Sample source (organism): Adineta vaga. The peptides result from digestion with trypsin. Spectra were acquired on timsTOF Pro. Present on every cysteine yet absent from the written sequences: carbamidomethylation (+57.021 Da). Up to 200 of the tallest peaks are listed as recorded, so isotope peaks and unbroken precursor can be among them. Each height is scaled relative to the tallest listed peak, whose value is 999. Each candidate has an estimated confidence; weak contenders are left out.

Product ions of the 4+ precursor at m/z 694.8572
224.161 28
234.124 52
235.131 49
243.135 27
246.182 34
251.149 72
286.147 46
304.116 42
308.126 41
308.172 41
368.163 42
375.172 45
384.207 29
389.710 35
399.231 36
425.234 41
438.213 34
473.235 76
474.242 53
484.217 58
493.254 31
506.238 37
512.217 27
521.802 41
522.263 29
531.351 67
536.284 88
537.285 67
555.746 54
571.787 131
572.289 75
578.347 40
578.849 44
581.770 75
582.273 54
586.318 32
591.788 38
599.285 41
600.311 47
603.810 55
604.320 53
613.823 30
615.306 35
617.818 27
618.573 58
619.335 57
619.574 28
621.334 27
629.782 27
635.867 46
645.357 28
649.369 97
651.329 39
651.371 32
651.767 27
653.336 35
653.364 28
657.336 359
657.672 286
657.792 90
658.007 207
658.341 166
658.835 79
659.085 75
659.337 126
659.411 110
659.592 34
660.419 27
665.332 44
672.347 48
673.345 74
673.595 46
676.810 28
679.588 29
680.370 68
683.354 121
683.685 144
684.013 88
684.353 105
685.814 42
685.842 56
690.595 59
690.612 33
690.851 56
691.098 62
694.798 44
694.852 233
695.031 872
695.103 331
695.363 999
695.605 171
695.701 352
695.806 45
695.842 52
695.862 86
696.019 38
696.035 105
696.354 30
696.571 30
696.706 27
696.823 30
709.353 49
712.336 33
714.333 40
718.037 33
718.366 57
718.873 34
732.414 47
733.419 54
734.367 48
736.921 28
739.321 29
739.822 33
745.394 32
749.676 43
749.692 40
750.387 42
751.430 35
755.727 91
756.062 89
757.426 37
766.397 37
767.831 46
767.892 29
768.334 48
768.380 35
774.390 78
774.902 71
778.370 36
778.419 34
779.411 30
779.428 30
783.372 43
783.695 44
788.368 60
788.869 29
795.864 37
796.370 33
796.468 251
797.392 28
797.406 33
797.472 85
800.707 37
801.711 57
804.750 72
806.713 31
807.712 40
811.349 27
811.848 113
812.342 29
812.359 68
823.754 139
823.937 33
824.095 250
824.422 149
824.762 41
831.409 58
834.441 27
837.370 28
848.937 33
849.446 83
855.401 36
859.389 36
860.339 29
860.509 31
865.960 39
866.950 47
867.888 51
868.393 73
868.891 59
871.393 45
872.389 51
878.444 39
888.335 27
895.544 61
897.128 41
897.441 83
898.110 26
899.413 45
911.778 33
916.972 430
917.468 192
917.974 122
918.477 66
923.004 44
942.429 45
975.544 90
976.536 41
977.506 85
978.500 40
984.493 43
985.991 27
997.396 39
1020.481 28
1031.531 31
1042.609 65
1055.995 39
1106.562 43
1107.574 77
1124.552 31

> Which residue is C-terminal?
K = lysine.

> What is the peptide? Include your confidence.
SGYGFIHREDTNEDIFVHQTAIVK (fairly high, 90%)

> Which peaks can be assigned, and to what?
y2 (246.182), b3 (308.126), a5 (484.217), b5 (512.217), y9^2+ (521.802), y5 (531.351), y10^2+ (578.347), y10^2+ M+1 (578.849), b10^2+ (581.770), b10^2+ M+1 (582.273), y11^2+ (635.867), y22^4+ (658.835), y22^4+ M+1 (659.085), y22^4+ M+2 (659.337), y6 (659.411), y22^4+ M+3 (659.592), y6 M+1 (660.419), y17^3+ (672.347), p-NH3^4+ (690.595), p-NH3^4+ M+1 (690.851), p-NH3^4+ M+2 (691.098), p^4+ (694.852), p^4+ M+1 (695.103), y18^3+ (718.037), y18^3+ M+1 (718.366), y19^3+ (755.727), y19^3+ M+1 (756.062), y7 (796.468), y7 M+1 (797.472), y20^3+ (804.750), b21^3+ (806.713), b14^2+ (811.349), y21^3+ (823.754), y21^3+ M+1 (824.095), b15-NH3^2+ (859.389), b15^2+ (867.888), b15^2+ M+1 (868.393), b15^2+ M+2 (868.891), y8 (895.544), y23^3+ (897.128), y9 (1042.609)